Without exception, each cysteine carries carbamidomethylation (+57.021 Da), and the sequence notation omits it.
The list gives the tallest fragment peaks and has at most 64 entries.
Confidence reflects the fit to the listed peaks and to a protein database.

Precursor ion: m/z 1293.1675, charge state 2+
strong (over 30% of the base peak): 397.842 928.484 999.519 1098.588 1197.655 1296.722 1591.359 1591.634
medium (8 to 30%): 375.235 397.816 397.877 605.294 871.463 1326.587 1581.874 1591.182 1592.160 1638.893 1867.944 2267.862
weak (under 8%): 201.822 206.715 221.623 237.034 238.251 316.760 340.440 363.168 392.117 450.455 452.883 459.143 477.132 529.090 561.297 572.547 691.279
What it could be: {"EITNFIDDGGNLVVVAGPNVGESIR": "90%"}
Taxon: Schistosoma mansoni | Order not fixed by the main ion series: E1-F5, D7-L12, P18-V20, G21-E22, S23-R25
Assigned peaks: 363.17 -> int TNF; 375.24 -> y3; 561.30 -> y5; 605.29 -> b5; 871.46 -> y8; 928.48 -> y9; 999.52 -> y10; 1098.59 -> y11; 1197.66 -> y12; 1296.72 -> y13; 1867.94 -> y19

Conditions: The sample under study is from Schistosoma mansoni. The sample: material: esophageal fragment of adult worm; time: adult, 45 days after mouse infection. The protease here was trypsin. The mass spectrometer was Q Exactive HF.